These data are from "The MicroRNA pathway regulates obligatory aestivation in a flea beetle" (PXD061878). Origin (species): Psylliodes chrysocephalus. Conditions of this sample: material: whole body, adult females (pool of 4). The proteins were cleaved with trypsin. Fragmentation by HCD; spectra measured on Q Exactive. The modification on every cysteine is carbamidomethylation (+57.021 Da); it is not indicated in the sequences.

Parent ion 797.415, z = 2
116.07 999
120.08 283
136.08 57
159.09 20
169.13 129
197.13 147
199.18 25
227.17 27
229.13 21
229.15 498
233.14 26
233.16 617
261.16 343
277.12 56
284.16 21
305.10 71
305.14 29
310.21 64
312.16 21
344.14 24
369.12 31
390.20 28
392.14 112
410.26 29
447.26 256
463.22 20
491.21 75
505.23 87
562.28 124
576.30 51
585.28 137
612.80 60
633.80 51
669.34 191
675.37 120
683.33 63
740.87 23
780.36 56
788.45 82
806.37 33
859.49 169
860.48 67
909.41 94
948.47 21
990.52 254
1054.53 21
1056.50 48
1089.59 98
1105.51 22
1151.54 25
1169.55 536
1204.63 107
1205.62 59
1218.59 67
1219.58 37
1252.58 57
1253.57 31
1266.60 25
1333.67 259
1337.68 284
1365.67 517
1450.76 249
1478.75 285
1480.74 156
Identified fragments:
y1: 116.07
a2: 233.16
b10: 1169.55
b12: 1365.67
y2: 229.15
b2: 261.16
b13: 1478.75
a12: 1337.68
immonium F: 120.08
y12: 1333.67
y9: 990.52
a13: 1450.76
y8: 859.49
y13: 1480.74
internal PV: 197.13
internal PV-CO: 169.13
y5: 562.28
y6: 675.37
internal FED: 392.14
y11: 1204.63
y10: 1089.59
b4: 505.23
y7: 788.45
internal FEDV: 491.21
y3-H2O: 310.21
internal FE: 277.12
b7: 806.37
b3: 390.20
internal IL: 227.17
b11: 1266.60
b10-H2O: 1151.54
internal IL-CO: 199.18
internal EDV: 344.14
Likeliest peptide: IFEDVMAILDPVLP with a sodium ion in place of a proton (+21.982 Da); the site is not settled (prob. 90%)
Protein: Adenylate kinase (PSYICH_LOCUS9274, A0A9P0GFB1); Position in protein: 306-319; Measured neutral mass: 1592.815 Da